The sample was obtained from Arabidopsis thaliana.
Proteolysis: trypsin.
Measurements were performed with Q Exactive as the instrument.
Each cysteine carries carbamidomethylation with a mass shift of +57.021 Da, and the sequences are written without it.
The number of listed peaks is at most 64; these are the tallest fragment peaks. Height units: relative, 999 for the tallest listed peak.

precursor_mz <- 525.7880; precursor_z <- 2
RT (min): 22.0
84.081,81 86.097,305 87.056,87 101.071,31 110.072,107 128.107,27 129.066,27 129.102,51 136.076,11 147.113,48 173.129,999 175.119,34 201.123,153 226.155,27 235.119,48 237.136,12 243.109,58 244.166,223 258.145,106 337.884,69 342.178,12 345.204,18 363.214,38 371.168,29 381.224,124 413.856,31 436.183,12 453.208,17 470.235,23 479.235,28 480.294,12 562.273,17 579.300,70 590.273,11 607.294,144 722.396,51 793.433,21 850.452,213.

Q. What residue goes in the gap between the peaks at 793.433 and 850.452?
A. Gap 57.019: glycine (G), residue mass 57.021.

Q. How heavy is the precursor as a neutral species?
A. 1049.561 Da, from (m/z − 1.00728) × 2.

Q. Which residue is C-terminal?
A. K, that is, lysine.

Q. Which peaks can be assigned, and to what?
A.
ion	m/z
immonium K-NH3	84.081
immonium L/I	86.097
immonium N	87.056
immonium Q	101.071
immonium H	110.072
int GA	129.066
y1-H2O	129.102
y1	147.113
a2	173.129
b2	201.123
y2-H2O	226.155
int HP	235.119
int VH	237.136
int NQ	243.109
y2	244.166
b3	258.145
int NQV	342.178
y3-H2O	363.214
int GANQ	371.168
y3	381.224
int NQVH	479.235
y4	480.294
y6	722.396
y7	793.433
y8	850.452

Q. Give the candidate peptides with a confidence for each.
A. SLGANQVHPK (99%)

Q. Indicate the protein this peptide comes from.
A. Cation-chloride cotransporter 1 (CCC1, Q2UVJ5), residues 614 to 623; the same sequence is also encoded elsewhere (other genes: 2).

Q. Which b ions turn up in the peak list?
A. b2 and b3.

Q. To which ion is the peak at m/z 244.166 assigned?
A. Peak at m/z 244.166, assigned y2: the last 2 residues (PK), charge 1+.

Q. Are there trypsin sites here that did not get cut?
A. Missed sites: 0.